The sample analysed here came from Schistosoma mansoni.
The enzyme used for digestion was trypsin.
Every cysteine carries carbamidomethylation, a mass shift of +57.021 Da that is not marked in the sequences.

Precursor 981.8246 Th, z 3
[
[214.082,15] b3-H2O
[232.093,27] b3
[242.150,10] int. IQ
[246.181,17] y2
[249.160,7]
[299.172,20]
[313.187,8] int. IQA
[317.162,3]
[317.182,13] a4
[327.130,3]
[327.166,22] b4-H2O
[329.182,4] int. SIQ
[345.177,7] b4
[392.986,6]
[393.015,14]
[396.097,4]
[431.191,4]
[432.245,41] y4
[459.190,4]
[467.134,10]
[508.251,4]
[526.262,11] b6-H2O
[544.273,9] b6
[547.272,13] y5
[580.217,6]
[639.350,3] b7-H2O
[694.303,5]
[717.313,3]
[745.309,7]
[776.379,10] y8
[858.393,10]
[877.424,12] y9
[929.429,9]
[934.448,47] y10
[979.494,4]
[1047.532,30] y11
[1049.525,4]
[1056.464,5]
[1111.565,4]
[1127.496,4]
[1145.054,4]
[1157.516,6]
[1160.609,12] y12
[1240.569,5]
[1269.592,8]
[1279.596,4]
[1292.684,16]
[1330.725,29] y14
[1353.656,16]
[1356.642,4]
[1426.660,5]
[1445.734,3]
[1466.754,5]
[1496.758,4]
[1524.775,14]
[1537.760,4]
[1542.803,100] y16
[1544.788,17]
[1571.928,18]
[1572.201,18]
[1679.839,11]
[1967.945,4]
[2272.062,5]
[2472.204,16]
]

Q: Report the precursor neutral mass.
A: A neutral mass of 2942.452 Da follows from (m/z − 1.00728) × 3.

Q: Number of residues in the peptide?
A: Number of residues: 29.

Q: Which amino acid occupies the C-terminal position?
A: Lysine, written K.

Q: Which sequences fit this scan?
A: SGSIQALTCAQFHPDGLILGTGTADGEVK
Confidence in the match: confident, 99%
Also possible: n/a

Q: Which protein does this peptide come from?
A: Pre-mRNA-processing factor 19 (A0A5K4F9L9), residues 371 to 399.

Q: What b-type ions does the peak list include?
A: b3, b4 and b6.

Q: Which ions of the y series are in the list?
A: y2, y4, y5, y8, y9, y10, y11, y12, y14 and y16.